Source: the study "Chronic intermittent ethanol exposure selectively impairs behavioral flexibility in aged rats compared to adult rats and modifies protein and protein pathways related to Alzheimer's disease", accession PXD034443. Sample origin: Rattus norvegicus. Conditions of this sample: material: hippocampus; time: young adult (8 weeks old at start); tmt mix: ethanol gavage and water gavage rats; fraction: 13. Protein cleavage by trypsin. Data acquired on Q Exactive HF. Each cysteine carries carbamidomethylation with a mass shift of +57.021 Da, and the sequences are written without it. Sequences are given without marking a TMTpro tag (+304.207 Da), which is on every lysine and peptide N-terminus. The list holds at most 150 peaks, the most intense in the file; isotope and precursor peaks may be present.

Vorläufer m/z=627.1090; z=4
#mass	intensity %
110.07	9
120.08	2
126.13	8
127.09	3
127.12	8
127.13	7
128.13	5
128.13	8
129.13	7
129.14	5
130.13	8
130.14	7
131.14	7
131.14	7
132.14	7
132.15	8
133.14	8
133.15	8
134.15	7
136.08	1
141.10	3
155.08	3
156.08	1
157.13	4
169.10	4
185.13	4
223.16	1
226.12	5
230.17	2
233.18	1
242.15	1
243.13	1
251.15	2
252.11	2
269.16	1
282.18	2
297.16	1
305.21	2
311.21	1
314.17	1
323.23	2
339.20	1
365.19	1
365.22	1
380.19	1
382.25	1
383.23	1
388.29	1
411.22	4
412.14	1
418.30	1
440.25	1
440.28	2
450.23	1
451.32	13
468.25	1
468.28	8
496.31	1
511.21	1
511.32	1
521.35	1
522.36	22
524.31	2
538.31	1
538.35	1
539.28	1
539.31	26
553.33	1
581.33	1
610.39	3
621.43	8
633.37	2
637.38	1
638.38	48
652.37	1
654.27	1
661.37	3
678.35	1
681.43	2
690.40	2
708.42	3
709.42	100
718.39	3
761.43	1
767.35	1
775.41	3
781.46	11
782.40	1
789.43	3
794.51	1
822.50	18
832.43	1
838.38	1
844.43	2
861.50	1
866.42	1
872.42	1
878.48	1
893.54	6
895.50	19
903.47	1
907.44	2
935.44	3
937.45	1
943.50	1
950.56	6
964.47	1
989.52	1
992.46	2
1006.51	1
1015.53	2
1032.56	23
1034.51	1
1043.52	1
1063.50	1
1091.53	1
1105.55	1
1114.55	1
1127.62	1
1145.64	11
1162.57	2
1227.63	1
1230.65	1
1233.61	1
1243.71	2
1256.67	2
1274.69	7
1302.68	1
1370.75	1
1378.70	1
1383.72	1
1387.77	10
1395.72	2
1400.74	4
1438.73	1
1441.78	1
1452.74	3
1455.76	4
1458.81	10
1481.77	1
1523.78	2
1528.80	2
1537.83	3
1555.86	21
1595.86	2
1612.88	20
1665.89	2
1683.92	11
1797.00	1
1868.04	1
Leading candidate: YAVALAGPALELHNCVAK
Confidence in the match: 99%
Modifications: only the fixed ones
Formula: C101[13C]14H187N25[15N]4O30S
Calculated mass: 2504.4070 Da
Mass error: -0.1 ppm
Intensity explained: 85%
Backbone bonds with an ion: 17 of 17
Source protein: BRISC and BRCA1-A complex member 1 (Babam1, Q5XIJ6)
Location: 285-302
What each peak is: 709.42 -> b4; 638.38 -> b3; 539.31 -> b2; 1032.56 -> y6; 522.36 -> y2; 1555.86 -> y11; 1612.88 -> y12; 895.50 -> y5; 822.50 -> b5; 451.32 -> y1; 781.46 -> y4; 1683.92 -> y13; 1145.64 -> y7; 1387.77 -> y9; 1458.81 -> y10; 110.07 -> Imm-H; 133.15 -> reporter; 133.14 -> reporter; 132.15 -> reporter; 621.43 -> y3; 126.13 -> reporter; 128.13 -> reporter; 130.13 -> reporter; 468.28 -> b1; 127.12 -> reporter; 130.14 -> reporter; 129.13 -> reporter; 131.14 -> reporter; 134.15 -> reporter; 127.13 -> reporter; 132.14 -> reporter; 1274.69 -> y8; 131.14 -> reporter; 950.56 -> b7; 893.54 -> b6; 128.13 -> reporter; 129.14 -> reporter; 226.12 -> internal-AGP; 169.10 -> internal-PA; 411.22 -> internal-PALE; 157.13 -> internal-AL-CO; 185.13 -> internal-AL; 127.09 -> internal-GP-CO; 141.10 -> internal-PA-CO; 155.08 -> internal-GP; 661.37 -> internal-PALELH; 610.39 -> a3; 1595.86 -> y12-NH3; 305.21 -> intact tag; 1256.67 -> y8-H2O; 282.18 -> internal-PAL; 681.43 -> a4; 1015.53 -> y6-NH3; 251.15 -> internal-LH; 252.11 -> internal-HN; 524.31 -> internal-PALEL; 440.28 -> a1; 794.51 -> a5; 1797.00 -> y14; 380.19 -> internal-ELH; 1441.78 -> y10-NH3; 1370.75 -> y9-NH3; 242.15 -> internal-AVA; 297.16 -> internal-AGPA; 511.32 -> a2; 136.08 -> Imm-Y; 365.19 -> internal-LHN; 1868.04 -> y15; 412.14 -> internal-HNC; 511.21 -> internal-HNCV; 243.13 -> internal-LE; 339.20 -> internal-LAGP; 314.17 -> internal-ALE; 223.16 -> internal-LH-CO